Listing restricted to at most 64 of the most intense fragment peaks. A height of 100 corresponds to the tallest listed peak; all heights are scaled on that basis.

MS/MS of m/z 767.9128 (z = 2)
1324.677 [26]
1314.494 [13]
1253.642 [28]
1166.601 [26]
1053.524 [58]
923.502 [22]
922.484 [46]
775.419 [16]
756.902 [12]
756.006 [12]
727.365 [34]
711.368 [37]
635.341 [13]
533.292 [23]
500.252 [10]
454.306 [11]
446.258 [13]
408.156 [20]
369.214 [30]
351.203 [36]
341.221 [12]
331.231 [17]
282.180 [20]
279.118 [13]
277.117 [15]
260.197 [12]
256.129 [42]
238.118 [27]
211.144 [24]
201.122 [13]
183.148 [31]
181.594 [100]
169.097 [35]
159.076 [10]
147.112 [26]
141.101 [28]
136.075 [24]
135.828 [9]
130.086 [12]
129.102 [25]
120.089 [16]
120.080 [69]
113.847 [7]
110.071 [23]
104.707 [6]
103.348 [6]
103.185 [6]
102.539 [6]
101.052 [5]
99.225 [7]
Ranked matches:
1. LPASLMFEISDALK (confidence 99%)
Modifications: none
Molecular formula: C70H115N15O21S
Precursor error: -0.1 ppm
Intensity explained: 69%
Cleavages seen: 12 of 13
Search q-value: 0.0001
Protein match: Target of Nesh-SH3 (ABI3BP, Q7Z7G0)
Residues: 287-300
Taxon: Homo sapiens
Neutral mass: 1533.811 Da
Stretches of unproven order: E8-I9
Peak annotations:
120.080,Imm-F
129.102,y(1)-H2O
130.086,y(1)-NH3
141.101,internal PA-CO
147.112,y(1)
159.076,internal AS
169.097,internal PA
183.148,a(2)
201.122,internal SL
211.144,b(2)
238.118,internal PAS-H2O
256.129,internal PAS
260.197,y(2)
277.117,internal FE
282.180,b(3)
331.231,y(3)
351.203,b(4)-H2O
369.214,b(4)
408.156,internal MFE
446.258,y(4)
500.252,internal PASLM
533.292,y(5)
711.368,y(13)++
775.419,y(7)
922.484,y(8)
1053.524,y(9)
1166.601,y(10)
1253.642,y(11)
1324.677,y(12)

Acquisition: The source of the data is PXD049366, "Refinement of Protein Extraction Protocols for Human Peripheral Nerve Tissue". The sample was sourced from Homo sapiens. Sample conditions: material: sural nerve tissue, fresh frozen; extract: RIPA buffer, Bullet Blender. The protease here was trypsin. Instrument: Orbitrap Eclipse (fragmentation by HCD).